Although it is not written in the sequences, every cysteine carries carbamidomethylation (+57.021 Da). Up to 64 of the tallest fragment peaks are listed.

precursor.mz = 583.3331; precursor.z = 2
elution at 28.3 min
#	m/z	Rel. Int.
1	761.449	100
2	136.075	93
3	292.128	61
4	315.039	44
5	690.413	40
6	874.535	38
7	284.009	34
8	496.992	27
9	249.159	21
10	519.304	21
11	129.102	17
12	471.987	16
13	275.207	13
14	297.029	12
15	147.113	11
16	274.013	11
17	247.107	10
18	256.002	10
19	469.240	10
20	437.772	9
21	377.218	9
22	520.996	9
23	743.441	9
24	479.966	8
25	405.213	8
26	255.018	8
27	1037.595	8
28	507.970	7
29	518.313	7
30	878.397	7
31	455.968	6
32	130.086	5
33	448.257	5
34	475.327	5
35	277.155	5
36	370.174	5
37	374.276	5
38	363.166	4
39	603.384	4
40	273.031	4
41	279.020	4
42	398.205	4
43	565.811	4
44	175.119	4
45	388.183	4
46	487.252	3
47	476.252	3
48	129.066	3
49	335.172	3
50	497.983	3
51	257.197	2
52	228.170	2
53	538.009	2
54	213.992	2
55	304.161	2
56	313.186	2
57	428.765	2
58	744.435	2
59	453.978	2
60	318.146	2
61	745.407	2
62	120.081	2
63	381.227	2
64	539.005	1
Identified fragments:
* 147.11 = y1
* 275.21 = y2
* 374.28 = y3
* 475.33 = y4
* 603.38 = y5
* 690.41 = y6
* 761.45 = y7
* 381.23 = y7++
* 874.54 = y8
* 437.77 = y8++
* 1037.60 = y9
* 519.30 = y9++
* 129.07 = b2
* 292.13 = b3
* 405.21 = b4
* 476.25 = b5
* 129.10 = y1-H2O
* 130.09 = y1-NH3
* 257.20 = y2-H2O
* 743.44 = y7-H2O
* 744.44 = y7-NH3
* 428.77 = y8-H2O++
* 377.22 = a4
* 448.26 = a5
* 228.17 = int. VK
* 249.16 = int. YI-CO
* 277.16 = int. YI
* 388.18 = int. ASQT
* 136.08 = imm Y
ID: GAYIASQTVKK (99%)
Modified residues: none | Precursor mass error: +1.2 ppm | Explained intensity: 65% | Protein: Proteasome subunit beta type-5 (PSMB5, P28074) | Residues: 82-92 | Neutral mass: 1164.652 Da

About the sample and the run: The material is from Homo sapiens. Acquired with HCD fragmentation.